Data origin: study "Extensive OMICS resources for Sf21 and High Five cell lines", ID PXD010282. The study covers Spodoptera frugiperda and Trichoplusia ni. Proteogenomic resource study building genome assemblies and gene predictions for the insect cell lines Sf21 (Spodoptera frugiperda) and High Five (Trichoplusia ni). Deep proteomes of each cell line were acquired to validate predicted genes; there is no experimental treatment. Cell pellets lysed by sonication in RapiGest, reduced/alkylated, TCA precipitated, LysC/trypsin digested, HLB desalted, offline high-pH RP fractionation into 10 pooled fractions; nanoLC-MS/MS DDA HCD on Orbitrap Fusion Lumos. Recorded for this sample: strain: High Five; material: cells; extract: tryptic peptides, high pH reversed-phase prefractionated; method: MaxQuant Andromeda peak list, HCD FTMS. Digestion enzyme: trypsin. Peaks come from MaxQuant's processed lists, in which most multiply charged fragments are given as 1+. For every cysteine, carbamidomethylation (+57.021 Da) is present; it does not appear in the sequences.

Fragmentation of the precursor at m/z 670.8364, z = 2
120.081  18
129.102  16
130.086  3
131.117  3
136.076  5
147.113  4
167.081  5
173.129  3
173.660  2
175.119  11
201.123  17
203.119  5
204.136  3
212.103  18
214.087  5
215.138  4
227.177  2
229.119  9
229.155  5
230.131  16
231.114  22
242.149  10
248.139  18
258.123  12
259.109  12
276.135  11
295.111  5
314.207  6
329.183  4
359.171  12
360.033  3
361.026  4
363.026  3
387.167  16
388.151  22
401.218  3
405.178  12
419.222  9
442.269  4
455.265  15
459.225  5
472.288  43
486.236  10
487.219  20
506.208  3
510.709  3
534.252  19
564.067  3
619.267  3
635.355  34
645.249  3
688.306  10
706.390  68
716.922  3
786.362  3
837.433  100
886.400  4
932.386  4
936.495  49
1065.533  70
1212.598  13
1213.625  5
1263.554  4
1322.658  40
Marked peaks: 175.119 = y1, 472.288 = y4, 635.355 = y5, 706.390 = y6, 837.433 = y7, 419.222 = y7++, 936.495 = y8, 1065.533 = y9, 1212.598 = y10, 276.135 = b2, 405.178 = b3, 455.265 = y4-NH3, 258.123 = b2-H2O, 259.109 = b2-NH3, 387.167 = b3-H2O, 388.151 = b3-NH3, 486.236 = b4-H2O, 487.219 = b4-NH3, 688.306 = b6-H2O, 248.139 = a2, 173.129 = SL-CO internal, 201.123 = SL internal, 229.119 = EV internal, 120.081 = imm(F), 136.076 = imm(Y)
Interpretation: QFEVMAYPSLR
Confidence: almost certain
Molecular formula: C61H93N15O17S | Cleavages seen: 8 of 10 | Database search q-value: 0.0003 | Stretches of unproven order: P8-L10